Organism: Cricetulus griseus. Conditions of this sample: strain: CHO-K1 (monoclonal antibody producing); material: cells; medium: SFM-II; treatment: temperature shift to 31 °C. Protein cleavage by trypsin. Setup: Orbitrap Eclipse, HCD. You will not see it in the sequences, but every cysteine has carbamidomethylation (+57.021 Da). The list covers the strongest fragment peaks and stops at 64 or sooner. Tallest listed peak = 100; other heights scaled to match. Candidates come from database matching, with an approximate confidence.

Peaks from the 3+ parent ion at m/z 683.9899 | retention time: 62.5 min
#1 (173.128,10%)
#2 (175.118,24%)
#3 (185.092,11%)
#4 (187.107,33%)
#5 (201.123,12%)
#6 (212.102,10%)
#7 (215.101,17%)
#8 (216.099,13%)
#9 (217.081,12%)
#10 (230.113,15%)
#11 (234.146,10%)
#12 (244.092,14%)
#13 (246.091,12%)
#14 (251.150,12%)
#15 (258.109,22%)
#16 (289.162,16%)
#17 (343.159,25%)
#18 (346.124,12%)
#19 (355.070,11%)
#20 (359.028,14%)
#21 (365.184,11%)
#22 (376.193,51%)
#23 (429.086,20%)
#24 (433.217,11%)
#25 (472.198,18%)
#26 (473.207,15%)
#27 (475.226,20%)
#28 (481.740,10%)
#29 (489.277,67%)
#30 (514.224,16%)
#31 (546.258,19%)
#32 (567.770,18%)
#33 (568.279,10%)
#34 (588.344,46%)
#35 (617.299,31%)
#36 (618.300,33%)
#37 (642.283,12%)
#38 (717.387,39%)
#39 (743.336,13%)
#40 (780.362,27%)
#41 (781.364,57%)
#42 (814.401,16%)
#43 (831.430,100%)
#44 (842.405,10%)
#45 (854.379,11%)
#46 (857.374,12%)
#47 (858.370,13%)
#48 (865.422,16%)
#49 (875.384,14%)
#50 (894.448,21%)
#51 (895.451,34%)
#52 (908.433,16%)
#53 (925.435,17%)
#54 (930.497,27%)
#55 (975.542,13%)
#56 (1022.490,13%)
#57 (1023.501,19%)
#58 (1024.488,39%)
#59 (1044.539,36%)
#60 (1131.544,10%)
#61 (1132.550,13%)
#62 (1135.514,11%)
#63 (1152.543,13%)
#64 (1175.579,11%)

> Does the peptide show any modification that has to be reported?
No reportable modification.

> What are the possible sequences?
QTGSGTQTNMNVNEVISNR (confidence 0.99)

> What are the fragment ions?
| m/z | ion |
|---|---|
| 173.128 | IS-CO internal |
| 175.118 | y1 |
| 201.123 | IS internal |
| 212.102 | b2-H2O |
| 216.099 | TN internal |
| 230.113 | b2 |
| 244.092 | NE internal |
| 246.091 | NM internal |
| 289.162 | y2 |
| 343.159 | VNE internal |
| 376.193 | y3 |
| 489.277 | y4 |
| 514.224 | b6-H2O |
| 588.344 | y5 |
| 642.283 | b7-H2O |
| 717.387 | y6 |
| 743.336 | b8-H2O |
| 814.401 | y7-NH3 |
| 831.430 | y7 |
| 857.374 | b9-H2O |
| 858.370 | b9-H2O+i |
| 875.384 | b9 |
| 930.497 | y8 |
| 1044.539 | y9 |
| 1175.579 | y10 |

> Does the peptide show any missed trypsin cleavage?
Count: 0.

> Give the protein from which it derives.
Fumarate hydratase, mitochondrial (Fh, G3H6M5), residues 139 to 157; the same sequence is also encoded elsewhere (other genes: 1).